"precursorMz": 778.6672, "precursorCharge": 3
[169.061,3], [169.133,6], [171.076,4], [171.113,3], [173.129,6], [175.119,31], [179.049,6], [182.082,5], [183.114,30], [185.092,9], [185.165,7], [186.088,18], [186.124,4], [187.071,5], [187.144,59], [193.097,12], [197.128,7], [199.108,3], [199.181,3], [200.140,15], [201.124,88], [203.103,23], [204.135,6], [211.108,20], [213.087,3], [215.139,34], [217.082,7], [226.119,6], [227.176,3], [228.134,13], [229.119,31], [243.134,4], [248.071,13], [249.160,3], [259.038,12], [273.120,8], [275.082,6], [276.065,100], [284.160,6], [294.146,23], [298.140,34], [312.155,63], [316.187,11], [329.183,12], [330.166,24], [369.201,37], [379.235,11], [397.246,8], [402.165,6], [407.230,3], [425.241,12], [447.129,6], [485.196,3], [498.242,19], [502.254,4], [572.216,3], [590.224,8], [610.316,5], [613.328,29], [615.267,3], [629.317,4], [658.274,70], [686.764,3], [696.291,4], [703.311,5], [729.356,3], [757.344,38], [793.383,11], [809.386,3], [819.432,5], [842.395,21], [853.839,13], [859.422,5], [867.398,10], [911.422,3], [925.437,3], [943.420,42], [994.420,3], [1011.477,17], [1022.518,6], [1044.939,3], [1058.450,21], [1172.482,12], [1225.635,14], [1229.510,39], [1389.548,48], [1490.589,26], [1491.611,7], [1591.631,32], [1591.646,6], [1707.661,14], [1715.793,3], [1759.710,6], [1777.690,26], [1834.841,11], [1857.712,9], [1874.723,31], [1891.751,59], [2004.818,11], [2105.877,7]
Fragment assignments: 201.12 [a2], 658.27 [y4], 312.16 [b3-H2O], 187.14 [TI-CO internal], 1891.75 [y15], 1389.55 [y10], 943.42 [y6], 1229.51 [y9], 757.34 [y5], 369.20 [y2], 215.14 [TI internal], 1591.63 [y12], 229.12 [b2], 1874.72 [y15-NH3], 175.12 [y1], 1490.59 [y11], 1777.69 [y14], 330.17 [b3], 203.10 [TT internal], 1058.45 [y7], 211.11 [b2-H2O], 498.24 [y3], 186.09 [NA internal], 200.14 [IN-CO internal], 853.84 [y13^2+], 228.13 [IN internal], 425.24 [b4-H2O], 1172.48 [y8], 329.18 [TIN internal], 2004.82 [y16], 185.09 [TT-H2O internal], 197.13 [TI-H2O internal], 217.08 [DT internal], 2105.88 [y17], 402.17 [NADT internal], 447.13 [C(+57.02)GND internal], 1759.71 [y14-H2O], 187.07 [AD internal], 610.32 [b6-H2O], 686.76 [y10-NH3^2+], 615.27 [y9^2+], 1044.94 [y17-NH3^2+], 994.42 [y16-NH3^2+]
Best hit: EVTINADTTC(+57.02)GNDWVC(+57.02)EH(+57.02)R
Probability correct: 0.90
Competing matches: none in contention
Molecular formula: C94H144N30O36S2; Calculated monoisotopic mass: 2332.9801 Da; Error: -0.1 ppm; Measured neutral mass: 2332.980 Da; Stretches of unproven order: E1-V2

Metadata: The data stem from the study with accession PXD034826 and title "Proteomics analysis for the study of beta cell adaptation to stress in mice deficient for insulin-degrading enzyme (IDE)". The sample is from Mus musculus. The sample: strain: NOD; material: pancreatic islets. Proteins were cut into peptides with trypsin. Note that the instrument was timsTOF. Note that fragments of known charge are reported as if singly charged.